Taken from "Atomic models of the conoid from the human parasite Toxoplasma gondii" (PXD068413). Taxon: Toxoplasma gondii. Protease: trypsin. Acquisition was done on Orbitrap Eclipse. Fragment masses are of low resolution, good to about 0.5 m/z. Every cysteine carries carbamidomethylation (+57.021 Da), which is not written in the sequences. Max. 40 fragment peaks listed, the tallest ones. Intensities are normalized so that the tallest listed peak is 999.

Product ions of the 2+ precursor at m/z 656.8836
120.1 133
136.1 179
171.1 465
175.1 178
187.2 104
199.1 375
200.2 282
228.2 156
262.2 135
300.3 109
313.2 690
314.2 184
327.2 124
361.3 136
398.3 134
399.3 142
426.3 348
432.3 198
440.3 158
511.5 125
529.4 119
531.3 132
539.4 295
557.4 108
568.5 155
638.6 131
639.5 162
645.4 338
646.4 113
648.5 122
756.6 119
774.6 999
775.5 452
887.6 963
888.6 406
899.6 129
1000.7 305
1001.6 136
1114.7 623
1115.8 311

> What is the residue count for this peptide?
12 residues.

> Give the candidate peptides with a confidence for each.
VVNLIENVAVSR (very high)

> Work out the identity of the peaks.
171.1: a2; 175.1: y1; 199.1: b2; 262.2: y2; 313.2: b3; 361.3: y3; 398.3: a4; 426.3: b4; 432.3: y4; 531.3: y5; 539.4: b5; 645.4: y6; 646.4: y6 isotope; 774.6: y7; 775.5: y7 isotope; 887.6: y8; 888.6: y8 isotope; 1000.7: y9; 1001.6: y9 isotope; 1114.7: y10; 1115.8: y10 isotope

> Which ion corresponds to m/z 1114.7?
The m/z 1114.7 peak is y10, meaning the last 10 residues (NLIENVAVSR), charge 1+.

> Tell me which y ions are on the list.
y1, y2, y3, y4, y5, y6, y7, y8, y9 and y10.

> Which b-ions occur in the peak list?
b2, b3, b4 and b5.